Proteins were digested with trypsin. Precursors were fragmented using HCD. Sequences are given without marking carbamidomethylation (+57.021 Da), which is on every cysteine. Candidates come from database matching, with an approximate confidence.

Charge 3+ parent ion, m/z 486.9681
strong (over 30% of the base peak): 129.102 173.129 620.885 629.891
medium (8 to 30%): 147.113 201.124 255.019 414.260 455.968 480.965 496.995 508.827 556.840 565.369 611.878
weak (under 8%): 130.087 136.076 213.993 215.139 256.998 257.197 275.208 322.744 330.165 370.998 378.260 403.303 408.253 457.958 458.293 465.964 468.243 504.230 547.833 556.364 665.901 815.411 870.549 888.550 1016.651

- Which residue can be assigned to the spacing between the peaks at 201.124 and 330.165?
  The residue mass of glutamate (E) is 129.043, which matches the gap of 129.041.

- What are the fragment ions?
  y1+ +K	147.113
y2+ +K	275.208
y3+ +K	403.303
y5++ +LK	322.744
y7+ +DE	888.550
y8+ +K	1016.651
y8++	508.827
y9++ +I	565.369
y10++ +E	629.891
y11+++ +I	457.958
b2+ +SI	201.124
b3+ +E	330.165
b7+	815.411
y1-H2O+	129.102
y1-NH3+	130.087
y2-H2O+	257.197
y6-H2O++	378.260
y7-H2O+	870.549
y9-H2O++	556.364
y10-H2O++	620.885
a2+	173.129
p-H2O+++	480.965
y11+++ isotope	458.293

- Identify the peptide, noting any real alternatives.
  SIEIKDELKKKK, very high, 99%